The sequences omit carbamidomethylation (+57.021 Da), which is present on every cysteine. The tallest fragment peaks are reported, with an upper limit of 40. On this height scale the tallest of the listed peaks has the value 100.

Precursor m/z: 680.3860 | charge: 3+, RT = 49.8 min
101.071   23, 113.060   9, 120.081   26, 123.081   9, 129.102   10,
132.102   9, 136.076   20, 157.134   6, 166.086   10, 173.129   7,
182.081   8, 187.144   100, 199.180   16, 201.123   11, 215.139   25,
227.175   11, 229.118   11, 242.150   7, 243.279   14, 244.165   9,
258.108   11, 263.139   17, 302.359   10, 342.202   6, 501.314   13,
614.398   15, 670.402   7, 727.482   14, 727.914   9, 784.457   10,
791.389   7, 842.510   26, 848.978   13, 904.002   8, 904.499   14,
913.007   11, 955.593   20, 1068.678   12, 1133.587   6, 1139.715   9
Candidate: TLQELDEAALIDILTRPK (prob. 99%)
Chemical formula: C90H155N23O30
Theoretical neutral mass: 2038.1310 Da
Intensity explained: 73%
Bonds covered: 13 of 17
Protein: ATP-dependent Clp protease ATP-binding subunit ClpX (clpX, Q5ZUE0)
Location: 311-328
Protein's organism: Legionella pneumophila
Precursor neutral mass: 2038.136 Da
What each peak is:
- imm Q, 101.071
- y1-H2O, 129.102
- a2, 187.144
- internal-LI-CO, 199.180
- internal-LD-CO, 201.123
- b2, 215.139
- internal-LI, 227.175
- internal-LD, 229.118
- internal-LQ, 242.150
- y2, 244.165
- internal-QE, 258.108
- internal-LID, 342.202
- y4, 501.314
- y5, 614.398
- y12^2, 670.402
- y6, 727.482
- y13^2, 727.914
- y14^2, 784.457
- y7, 842.510
- y15^2, 848.978
- y16-H2O^2, 904.002
- y16-NH3^2, 904.499
- y16^2, 913.007
- y8, 955.593
- y9, 1068.678
- y10, 1139.715

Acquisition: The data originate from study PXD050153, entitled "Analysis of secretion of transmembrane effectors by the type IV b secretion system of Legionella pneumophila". The sample comes from Legionella pneumophila. Enzyme used for proteolysis: trypsin. Tandem mass spectra were obtained on Q Exactive by means of HCD fragmentation.